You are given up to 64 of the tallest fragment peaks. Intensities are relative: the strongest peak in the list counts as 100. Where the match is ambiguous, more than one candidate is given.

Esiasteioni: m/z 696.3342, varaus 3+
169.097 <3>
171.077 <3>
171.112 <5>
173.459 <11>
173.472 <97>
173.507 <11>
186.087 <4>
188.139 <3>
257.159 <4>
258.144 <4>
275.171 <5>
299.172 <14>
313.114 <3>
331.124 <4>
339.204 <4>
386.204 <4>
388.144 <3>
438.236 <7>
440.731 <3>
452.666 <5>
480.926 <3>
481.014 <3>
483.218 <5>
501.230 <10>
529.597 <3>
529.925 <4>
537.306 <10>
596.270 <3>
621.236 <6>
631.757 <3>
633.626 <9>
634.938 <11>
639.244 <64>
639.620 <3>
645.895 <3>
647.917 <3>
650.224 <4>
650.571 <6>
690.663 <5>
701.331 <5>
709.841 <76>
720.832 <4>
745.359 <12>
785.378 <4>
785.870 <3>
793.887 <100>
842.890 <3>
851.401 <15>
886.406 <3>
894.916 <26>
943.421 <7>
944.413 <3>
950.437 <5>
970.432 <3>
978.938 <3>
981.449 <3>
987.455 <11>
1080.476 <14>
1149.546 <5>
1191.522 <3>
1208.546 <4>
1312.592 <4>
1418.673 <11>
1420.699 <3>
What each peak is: y13^2 (793.887), y11^2 (709.841), y15^2 (894.916), y14^2 (851.401), y8 (1080.476), b3 (299.172), y12^2 (745.359), y17^2 (987.455), y11 (1418.673), y4 (537.306), b5 (501.230), y7 (943.421), y3 (438.236), prec-NH3^3 (690.663), b2 (171.112), b5-H2O (483.218), y11-NH3^2 (701.331), y2 (275.171), y16-NH3^2 (950.437), y13-NH3^2 (785.378), internal QSD (331.124), internal GQ (186.087), y9 (1208.546), y2-NH3 (258.144), b4 (386.204), y2-H2O (257.159), internal PLQ (339.204), y9-NH3 (1191.522), internal PA (169.097), internal QSD-H2O (313.114), internal GQSD (388.144), y14-NH3^2 (842.890), y17-NH3^2 (978.938), y15-NH3^2 (886.406)
ID: LGQSDPAPLQHQM(diox)DVYQK - 85%
Modifications: dioxidation on M13
Molecular formula: C89H139N25O31S
Monoisotopic mass: 2085.9790 Da
Precursor mass error: +0.9 ppm
Bond coverage: 13 of 17

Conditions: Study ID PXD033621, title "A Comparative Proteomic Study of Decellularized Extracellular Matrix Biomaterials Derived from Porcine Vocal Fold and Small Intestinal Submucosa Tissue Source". Material from Sus scrofa was analysed. Recorded for this sample: material: small intestinal submucosa; treatment: decellularized (commercial). Proteins were digested with trypsin. The peptides were measured on Orbitrap Fusion.